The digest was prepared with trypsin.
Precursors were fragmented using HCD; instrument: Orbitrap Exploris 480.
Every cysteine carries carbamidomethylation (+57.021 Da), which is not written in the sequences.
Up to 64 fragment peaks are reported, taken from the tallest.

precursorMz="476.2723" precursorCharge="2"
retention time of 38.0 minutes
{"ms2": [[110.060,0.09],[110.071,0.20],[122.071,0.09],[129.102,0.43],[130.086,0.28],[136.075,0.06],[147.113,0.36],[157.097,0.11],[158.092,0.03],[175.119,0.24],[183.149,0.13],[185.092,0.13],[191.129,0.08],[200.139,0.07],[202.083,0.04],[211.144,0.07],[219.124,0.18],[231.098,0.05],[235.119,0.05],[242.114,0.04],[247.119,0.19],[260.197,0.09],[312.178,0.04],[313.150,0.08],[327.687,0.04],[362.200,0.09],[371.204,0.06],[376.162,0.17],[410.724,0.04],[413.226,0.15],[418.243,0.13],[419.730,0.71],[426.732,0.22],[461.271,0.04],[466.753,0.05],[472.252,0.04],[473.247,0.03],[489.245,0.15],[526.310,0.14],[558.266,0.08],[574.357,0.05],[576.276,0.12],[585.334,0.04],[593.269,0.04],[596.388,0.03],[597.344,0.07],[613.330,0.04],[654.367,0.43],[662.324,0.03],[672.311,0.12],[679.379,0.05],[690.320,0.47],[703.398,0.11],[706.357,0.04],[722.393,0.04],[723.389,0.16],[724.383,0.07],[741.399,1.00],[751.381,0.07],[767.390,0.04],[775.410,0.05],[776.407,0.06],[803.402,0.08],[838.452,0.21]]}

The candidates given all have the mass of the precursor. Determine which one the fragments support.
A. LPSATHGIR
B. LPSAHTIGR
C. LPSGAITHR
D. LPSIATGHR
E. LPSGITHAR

(C)

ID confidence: confident, 99%
Peak assignments: 110.071 -> imm H, 157.097 -> internal-PS-CO, 158.092 -> y(1)-NH3, 175.119 -> y(1), 183.149 -> a(2), 185.092 -> internal-PS, 211.144 -> b(2), 242.114 -> internal-PSG, 312.178 -> y(2), 313.150 -> internal-PSGA, 327.687 -> y(6)²⁺, 362.200 -> y(7)-H2O²⁺, 371.204 -> y(7)²⁺, 410.724 -> y(8)-H2O²⁺, 413.226 -> y(3), 419.730 -> y(8)²⁺, 526.310 -> y(4), 597.344 -> y(5), 654.367 -> y(6), 723.389 -> y(7)-H2O, 741.399 -> y(7), 838.452 -> y(8)